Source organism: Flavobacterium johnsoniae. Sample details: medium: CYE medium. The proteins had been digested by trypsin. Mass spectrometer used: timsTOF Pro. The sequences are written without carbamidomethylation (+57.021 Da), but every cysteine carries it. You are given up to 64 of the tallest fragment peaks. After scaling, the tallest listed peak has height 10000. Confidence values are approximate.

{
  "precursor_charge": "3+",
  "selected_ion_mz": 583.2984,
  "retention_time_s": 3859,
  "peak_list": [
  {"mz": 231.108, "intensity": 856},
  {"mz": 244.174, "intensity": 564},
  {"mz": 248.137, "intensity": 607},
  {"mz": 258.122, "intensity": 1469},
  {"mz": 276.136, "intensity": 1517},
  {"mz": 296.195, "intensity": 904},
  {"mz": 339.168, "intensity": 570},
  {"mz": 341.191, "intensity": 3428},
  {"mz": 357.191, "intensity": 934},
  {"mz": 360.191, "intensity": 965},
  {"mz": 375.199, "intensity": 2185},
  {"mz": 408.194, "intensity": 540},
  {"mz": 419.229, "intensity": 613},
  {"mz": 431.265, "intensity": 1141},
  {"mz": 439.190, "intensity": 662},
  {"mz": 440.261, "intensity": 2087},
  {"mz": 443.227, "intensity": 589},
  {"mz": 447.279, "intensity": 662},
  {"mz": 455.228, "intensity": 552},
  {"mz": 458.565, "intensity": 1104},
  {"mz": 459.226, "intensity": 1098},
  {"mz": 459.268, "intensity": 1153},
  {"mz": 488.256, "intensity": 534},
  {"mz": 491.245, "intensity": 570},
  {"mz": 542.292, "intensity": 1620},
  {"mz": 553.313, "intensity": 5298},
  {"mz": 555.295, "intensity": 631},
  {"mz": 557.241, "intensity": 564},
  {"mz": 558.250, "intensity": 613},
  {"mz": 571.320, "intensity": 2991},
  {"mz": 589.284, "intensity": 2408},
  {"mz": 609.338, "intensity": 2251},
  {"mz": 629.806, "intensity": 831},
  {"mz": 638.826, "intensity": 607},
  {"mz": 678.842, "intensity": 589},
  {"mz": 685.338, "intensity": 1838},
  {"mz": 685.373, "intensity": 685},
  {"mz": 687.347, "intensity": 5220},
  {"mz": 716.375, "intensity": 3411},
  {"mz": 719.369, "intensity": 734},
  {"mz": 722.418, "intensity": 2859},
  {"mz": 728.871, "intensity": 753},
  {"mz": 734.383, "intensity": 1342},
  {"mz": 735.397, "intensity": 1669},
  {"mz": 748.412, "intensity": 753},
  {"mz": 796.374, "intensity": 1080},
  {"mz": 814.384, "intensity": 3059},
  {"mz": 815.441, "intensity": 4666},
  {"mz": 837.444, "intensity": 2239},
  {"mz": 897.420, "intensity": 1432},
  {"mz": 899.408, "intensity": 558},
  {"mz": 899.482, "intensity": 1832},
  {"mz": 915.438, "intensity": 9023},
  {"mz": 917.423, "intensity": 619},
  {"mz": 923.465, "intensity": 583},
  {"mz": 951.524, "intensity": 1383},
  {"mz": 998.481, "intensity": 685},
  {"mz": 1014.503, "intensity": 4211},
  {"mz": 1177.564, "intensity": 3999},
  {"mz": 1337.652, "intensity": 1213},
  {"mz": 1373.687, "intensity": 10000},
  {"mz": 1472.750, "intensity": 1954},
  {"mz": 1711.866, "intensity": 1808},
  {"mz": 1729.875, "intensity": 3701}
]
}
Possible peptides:
- QFVPVYVTENMVGHK (near certain, 99%)
Chemical formula: C80H122N20O22S
Error: -1.7 ppm
Intensity explained: 68%
Bond coverage: 10 of 14
Protein match: Small ribosomal subunit protein uS19 (rpsS, A5FMZ6)
Order not shown by the fragments: Q1-F2, N10-M11, G13-K15
Explained peaks:
248.14: a2
258.12: b2-H2O
276.14: b2
296.20: internal VPV
341.19: y3
357.19: b3-H2O
360.19: internal PVY
375.20: b3
440.26: y4
455.23: b4-NH3
458.57: y12+++
553.31: b5-H2O
571.32: b5
589.28: y10++
629.81: y11-H2O++
638.83: y11++
678.84: y12-NH3++
685.34: y6
687.35: y12++
716.38: b6-H2O
734.38: b6
796.37: y7-H2O
814.38: y7
815.44: b7-H2O
897.42: y8-H2O
915.44: y8
1014.50: y9
1177.56: y10
1373.69: y12
1472.75: y13